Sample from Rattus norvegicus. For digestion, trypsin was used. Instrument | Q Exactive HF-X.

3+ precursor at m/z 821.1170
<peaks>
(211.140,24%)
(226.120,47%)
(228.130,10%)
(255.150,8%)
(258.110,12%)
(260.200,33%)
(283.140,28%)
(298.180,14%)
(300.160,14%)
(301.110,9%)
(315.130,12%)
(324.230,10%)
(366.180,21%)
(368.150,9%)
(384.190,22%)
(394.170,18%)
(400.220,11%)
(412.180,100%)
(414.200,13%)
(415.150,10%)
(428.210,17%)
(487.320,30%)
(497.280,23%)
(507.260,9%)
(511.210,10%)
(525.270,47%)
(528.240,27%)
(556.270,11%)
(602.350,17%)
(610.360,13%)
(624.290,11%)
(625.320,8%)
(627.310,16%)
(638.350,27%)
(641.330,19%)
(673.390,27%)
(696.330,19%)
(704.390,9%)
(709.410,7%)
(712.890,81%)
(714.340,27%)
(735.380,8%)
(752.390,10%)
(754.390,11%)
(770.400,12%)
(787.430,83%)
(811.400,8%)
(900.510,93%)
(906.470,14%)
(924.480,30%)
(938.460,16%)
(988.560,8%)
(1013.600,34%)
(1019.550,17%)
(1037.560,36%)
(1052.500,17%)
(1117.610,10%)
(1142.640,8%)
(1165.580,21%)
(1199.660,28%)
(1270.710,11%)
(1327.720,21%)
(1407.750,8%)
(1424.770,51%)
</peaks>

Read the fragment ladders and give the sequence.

Taking the precursor at m/z 821.1170 with its charge of 3+, we get a neutral mass of 2460.329 Da.

From a start of water plus a proton (19.018), the y ions read from the C-terminal end:
y2 260.200: +241.182 = tentatively K + L/I, order unknown
y4 487.320: +227.120 = tentatively A + R, or L/I + N, or Q + V, order unknown
y5 602.350: +115.030 = D
y6 673.390: +71.040 = A
y7 787.430: +114.040 = N
y8 900.510: +113.080 = L/I
y9 1013.600: +113.090 = L/I
y10 1142.640: +129.040 = E
y11 1199.660: +57.020 = G
y12 1270.710: +71.050 = A
y13 1327.720: +57.010 = G
y14 1424.770: +97.050 = P
Going from the last y ion to the whole peptide (MH+): 1036.57 = residues not identified by this step

b series from the N-terminal end, starting value H+ (1.007):
b ion 300.160: +299.153 = tentatively L/I + W, order unknown
b ion 428.210: +128.050 = tentatively Q, or A + G, order unknown
b ion 556.270: +128.060 = Q
b ion 627.310: +71.040 = A
b ion 714.340: +87.030 = S
b ion 811.400: +97.060 = P
b ion 924.480: +113.080 = L/I
b ion 1037.560: +113.080 = L/I

Reading, N- to C-terminus: [gap 299.153][gap 128.050]QASPLLPGAGELLNAD[gap 227.120][gap 241.182] (unresolved stretches are given as masses). Mass does not tell L from I, so L stands for either.

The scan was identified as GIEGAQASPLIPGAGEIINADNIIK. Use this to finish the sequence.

GIE weighs 299.148, for the gap of 299.153.
GA weighs 128.059, for the gap of 128.050.
NI weighs 227.127, for the gap of 227.120.
IK weighs 241.179, for the gap of 241.182.
Whole peptide: calculated 2460.322 Da, measured 2460.329.

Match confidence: high
Peak annotations:
226.12: internal-PGA
258.11: internal-EGA
260.20: y2
283.14: internal-PGAG
300.16: b3
315.13: internal-GAGE
324.23: internal-PLI
384.19: internal-QASP
400.22: a5
412.18: internal-PGAGE
414.20: internal-INAD
428.21: b5
487.32: y4
525.27: internal-PGAGEI
556.27: b6
602.35: y5
627.31: b7
673.39: y6
696.33: b8-H2O
712.89: y14²⁺
714.34: b8
770.40: y7-NH3
787.43: y7
811.40: b9
900.51: y8
906.47: b10-H2O
924.48: b10
1013.60: y9
1019.55: b11-H2O
1037.56: b11
1142.64: y10
1199.66: y11
1270.71: y12
1327.72: y13
1407.75: y14-NH3
1424.77: y14